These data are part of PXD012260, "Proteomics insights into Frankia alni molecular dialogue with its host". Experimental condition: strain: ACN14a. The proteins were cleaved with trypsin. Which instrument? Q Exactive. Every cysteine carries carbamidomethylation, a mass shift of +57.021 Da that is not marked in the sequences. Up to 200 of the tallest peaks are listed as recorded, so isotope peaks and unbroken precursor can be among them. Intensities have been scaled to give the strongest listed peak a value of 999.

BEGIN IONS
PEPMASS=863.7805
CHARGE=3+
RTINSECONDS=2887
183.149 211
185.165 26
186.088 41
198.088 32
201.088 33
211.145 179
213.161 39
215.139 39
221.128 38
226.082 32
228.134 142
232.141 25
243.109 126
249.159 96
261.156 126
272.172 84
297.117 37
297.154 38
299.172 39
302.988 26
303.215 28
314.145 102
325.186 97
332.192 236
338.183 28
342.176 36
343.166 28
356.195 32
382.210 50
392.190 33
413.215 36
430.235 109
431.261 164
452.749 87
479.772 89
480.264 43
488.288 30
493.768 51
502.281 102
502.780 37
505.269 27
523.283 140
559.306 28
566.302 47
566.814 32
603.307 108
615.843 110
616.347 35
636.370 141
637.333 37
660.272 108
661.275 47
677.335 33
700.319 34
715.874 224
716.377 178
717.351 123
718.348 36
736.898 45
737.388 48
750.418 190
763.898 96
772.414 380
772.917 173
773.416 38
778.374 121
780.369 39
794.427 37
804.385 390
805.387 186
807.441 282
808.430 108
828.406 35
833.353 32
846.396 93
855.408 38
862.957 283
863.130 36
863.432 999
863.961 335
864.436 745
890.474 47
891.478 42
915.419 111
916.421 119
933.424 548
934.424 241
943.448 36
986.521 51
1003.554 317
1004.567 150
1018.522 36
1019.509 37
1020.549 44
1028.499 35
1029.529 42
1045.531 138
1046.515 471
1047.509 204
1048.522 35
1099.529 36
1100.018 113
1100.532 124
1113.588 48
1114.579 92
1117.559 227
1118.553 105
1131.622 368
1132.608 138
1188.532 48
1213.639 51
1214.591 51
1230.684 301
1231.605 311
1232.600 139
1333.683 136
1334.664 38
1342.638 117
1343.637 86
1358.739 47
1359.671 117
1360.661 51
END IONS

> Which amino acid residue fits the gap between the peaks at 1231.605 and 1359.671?
The peaks are 128.066 apart, matching glutamine (Q) with residue mass 128.059.

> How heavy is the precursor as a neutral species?
It comes to 2588.320 Da, via (m/z − 1.00728) × 3.

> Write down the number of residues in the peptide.
Number of residues: 26.

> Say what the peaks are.
y2 +NK = 261.156 | y3 +A = 332.192 | y4 +V = 431.261 | y6 +GD = 603.307 | y7 +N = 717.351 | y8 +S = 804.385 | y9 +E = 933.424 | y10 +I = 1046.515 | y11 +A = 1117.559 | y12 +N = 1231.605 | y13 +Q = 1359.671 | b2 +LP = 211.145 | b6 = 523.283 | b7 +I = 636.370 | b8 +N = 750.418 | b9 +G = 807.441 | b11 +PV = 1003.554 | b12 +Q = 1131.622 | b13 +V = 1230.684 | b14 +Q = 1358.739 | y7-NH3 = 700.319 | y9-H2O = 915.419 | y10-H2O = 1028.499 | y11-H2O = 1099.529 | y13-NH3 = 1342.638 | b6-H2O = 505.269 | b11-NH3 = 986.521 | b12-H2O = 1113.588 | b12-NH3 = 1114.579 | b13-NH3 = 1213.639 | a2 = 183.149 | internal NA = 186.088 | internal TI = 215.139 | internal IN = 228.134 | internal QN = 243.109 | internal NAI = 299.172 | internal QNA = 314.145 | internal PVQ = 325.186 | internal VQN = 342.176 | internal QVQ = 356.195 | internal INGP = 382.210 | internal VQNA = 413.215 | y7 isotope = 718.348 | y8 isotope = 805.387 | y9-H2O isotope = 916.421 | y9 isotope = 934.424 | y10 isotope = 1047.509 | y11 isotope = 1118.553 | y12 isotope = 1232.600 | y13-NH3 isotope = 1343.637

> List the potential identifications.
LPPGGTINGPVQVQNAIESNGDVANK
How sure: 95%
Alternatives: none in contention

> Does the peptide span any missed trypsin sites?
No missed sites.